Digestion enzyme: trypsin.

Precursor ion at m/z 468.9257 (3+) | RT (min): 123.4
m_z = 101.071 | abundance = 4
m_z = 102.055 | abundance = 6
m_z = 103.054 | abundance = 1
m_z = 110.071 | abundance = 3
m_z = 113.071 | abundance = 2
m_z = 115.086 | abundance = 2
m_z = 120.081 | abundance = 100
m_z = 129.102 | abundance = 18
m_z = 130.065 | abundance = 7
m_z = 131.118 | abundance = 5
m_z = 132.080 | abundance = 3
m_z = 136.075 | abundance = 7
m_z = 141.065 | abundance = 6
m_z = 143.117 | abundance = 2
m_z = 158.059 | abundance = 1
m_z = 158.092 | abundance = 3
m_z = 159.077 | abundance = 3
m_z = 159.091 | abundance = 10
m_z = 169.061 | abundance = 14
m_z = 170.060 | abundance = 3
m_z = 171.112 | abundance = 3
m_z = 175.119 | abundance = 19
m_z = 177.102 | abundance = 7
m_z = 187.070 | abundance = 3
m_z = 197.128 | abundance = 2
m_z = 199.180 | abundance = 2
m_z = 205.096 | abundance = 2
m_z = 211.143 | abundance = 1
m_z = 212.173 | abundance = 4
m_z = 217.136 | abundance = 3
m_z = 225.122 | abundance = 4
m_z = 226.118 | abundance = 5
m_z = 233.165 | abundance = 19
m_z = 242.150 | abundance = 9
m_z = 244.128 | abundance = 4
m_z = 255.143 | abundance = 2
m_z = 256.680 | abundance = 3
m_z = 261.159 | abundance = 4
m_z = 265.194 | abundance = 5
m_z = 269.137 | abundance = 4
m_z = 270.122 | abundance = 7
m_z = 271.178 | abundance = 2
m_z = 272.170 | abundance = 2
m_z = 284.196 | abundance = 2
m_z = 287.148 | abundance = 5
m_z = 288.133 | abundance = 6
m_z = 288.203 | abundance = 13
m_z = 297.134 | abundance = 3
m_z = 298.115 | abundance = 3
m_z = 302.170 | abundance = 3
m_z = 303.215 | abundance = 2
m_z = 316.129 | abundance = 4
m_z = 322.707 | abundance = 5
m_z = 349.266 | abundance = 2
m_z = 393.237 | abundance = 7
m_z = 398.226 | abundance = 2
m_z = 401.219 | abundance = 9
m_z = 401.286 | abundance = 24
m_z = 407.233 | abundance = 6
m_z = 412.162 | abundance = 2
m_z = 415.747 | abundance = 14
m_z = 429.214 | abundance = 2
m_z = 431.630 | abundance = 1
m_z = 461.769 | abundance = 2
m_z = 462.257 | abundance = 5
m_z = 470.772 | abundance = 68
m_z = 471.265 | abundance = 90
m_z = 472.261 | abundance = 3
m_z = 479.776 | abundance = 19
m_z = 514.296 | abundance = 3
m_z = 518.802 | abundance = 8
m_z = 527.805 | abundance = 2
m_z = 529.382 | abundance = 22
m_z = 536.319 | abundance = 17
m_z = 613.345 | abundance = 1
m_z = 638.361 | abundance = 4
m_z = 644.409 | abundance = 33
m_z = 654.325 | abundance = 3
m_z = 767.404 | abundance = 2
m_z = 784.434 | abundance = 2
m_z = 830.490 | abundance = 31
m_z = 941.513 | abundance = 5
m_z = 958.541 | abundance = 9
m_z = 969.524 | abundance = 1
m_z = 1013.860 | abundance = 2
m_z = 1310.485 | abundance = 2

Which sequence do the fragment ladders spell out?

From precursor m/z 468.9257 and charge 3+, the neutral mass comes to 1403.755 Da.

The y-ion series, read from the C-terminus, with a start of 19.018 (water plus a proton):
y1 175.119: +156.101 = R
y2 288.203: +113.084 = L/I
y3 401.286: +113.083 = L/I
y4 529.382: +128.096 = K
y5 644.409: +115.027 = D
y6 830.490: +186.081 = W
y7 958.541: +128.051 = Q
From the last y ion up to MH+: 446.22 = an unassigned stretch

The steps fix {446.22}QWDKLLR, where a mass stands for residues that they leave open. L = Leu or Ile.

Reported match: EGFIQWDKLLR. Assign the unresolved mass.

446.22: EGFI, 446.217 by calculation
The whole peptide comes to 1403.756 Da, against 1403.755 measured.

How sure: 0.99
Fragment assignments: y1 +R at 175.12, y2 +L at 288.20, y3 +L at 401.29, y4 +K at 529.38, y4(2+) at 265.19, y5 +D at 644.41, y5(2+) at 322.71, y6 +W at 830.49, y6(2+) at 415.75, y7 +Q at 958.54, y7(2+) at 479.78, y8(2+) +I at 536.32, y10(2+) +GF at 638.36, b2 +EG at 187.07, y1-NH3 at 158.09, y2-NH3 at 271.18, y4-NH3(2+) at 256.68, y6-NH3(2+) at 407.23, y7-NH3 at 941.51, y7-H2O(2+) at 470.77, y7-NH3(2+) at 471.27, y8-NH3(2+) at 527.81, b2-H2O at 169.06, b3-H2O at 316.13, b4-H2O at 429.21, a1 at 102.06, a2 at 159.08, GF-CO internal at 177.10, GF internal at 205.10, FI-CO internal at 233.17, IQ internal at 242.15, DK internal at 244.13, FI internal at 261.16, imm Q at 101.07, imm F at 120.08, imm W at 159.09